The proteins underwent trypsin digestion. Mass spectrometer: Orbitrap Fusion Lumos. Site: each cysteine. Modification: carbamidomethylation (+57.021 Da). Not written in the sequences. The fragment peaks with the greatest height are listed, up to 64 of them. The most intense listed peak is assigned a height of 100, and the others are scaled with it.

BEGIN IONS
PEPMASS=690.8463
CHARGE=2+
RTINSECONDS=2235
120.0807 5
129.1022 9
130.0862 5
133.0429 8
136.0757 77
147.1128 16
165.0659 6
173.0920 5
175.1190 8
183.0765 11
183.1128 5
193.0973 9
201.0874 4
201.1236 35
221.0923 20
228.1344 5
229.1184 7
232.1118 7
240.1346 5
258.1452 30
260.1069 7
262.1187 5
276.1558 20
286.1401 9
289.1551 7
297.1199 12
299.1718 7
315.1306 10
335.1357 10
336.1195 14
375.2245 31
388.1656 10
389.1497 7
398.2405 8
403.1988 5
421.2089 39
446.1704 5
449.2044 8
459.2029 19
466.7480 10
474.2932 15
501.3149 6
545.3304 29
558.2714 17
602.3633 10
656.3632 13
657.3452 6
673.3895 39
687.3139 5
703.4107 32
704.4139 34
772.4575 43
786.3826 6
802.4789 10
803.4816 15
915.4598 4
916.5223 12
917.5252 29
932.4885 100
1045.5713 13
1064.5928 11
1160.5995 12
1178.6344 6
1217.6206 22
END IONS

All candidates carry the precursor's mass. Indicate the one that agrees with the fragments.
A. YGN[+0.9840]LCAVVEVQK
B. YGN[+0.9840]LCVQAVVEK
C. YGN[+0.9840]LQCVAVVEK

Answer: B
b and y ions matched in the spectrum: 10 for A, 15 for B and 13 for C.

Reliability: 99%
Peak assignments: 129.1022 y1-H2O | 130.0862 y1-NH3 | 133.0429 imm C(cam) | 136.0757 imm Y | 147.1128 y1 | 193.0973 a2 | 201.1236 N[+0.9840]L-CO internal | 221.0923 b2 | 228.1344 VQ internal | 229.1184 N[+0.9840]L internal | 232.1118 CV-CO internal | 258.1452 y2-H2O | 260.1069 CV internal | 276.1558 y2 | 286.1401 GN[+0.9840]L internal | 299.1718 VQA internal | 336.1195 b3 | 375.2245 y3 | 388.1656 CVQ internal | 389.1497 N[+0.9840]LC internal | 398.2405 VQAV internal | 421.2089 a4 | 446.1704 GN[+0.9840]LC internal | 449.2044 b4 | 459.2029 CVQA internal | 466.7480 y8 2+ | 474.2932 y4 | 545.3304 y5 | 656.3632 y6-NH3 | 673.3895 y6 | 772.4575 y7 | 915.4598 y8-NH3 | 932.4885 y8 | 1045.5713 y9 | 1160.5995 y10 | 1217.6206 y11